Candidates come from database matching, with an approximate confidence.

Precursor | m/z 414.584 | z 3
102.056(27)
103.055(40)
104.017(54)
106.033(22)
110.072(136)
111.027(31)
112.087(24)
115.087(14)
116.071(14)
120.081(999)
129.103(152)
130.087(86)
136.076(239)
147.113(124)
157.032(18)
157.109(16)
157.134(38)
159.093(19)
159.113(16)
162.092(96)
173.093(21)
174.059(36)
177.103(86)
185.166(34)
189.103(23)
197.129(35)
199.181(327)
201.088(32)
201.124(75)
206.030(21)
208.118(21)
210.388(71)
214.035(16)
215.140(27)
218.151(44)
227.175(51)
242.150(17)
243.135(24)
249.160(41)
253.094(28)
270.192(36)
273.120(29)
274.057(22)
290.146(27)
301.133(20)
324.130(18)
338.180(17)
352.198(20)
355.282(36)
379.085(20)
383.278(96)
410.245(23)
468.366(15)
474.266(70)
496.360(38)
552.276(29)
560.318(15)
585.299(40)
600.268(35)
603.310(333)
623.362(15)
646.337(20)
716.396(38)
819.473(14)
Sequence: RLLLADHYLK
Match probability: 99%
Modified residues: none
Formula: C58H96N16O14
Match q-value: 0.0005
Protein's organism: Bacillus subtilis
Interpreted peaks: immonium Y 136.076, y1-H2O 129.103, immonium H 110.072, y1 147.113, b3 383.278, y1-NH3 130.087, b4 496.360, b2 270.192, a3 355.282, immonium R-NH3 112.087, b7^2 410.245, internal-ADH 324.130, y5^2 338.180, a4 468.366, y4 560.318, b7 819.473

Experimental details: The biological material was derived from Bacillus subtilis subsp. subtilis str. 168. Conditions of this sample: strain: 168. The peptides result from digestion with trypsin. The instrument used was Q Exactive.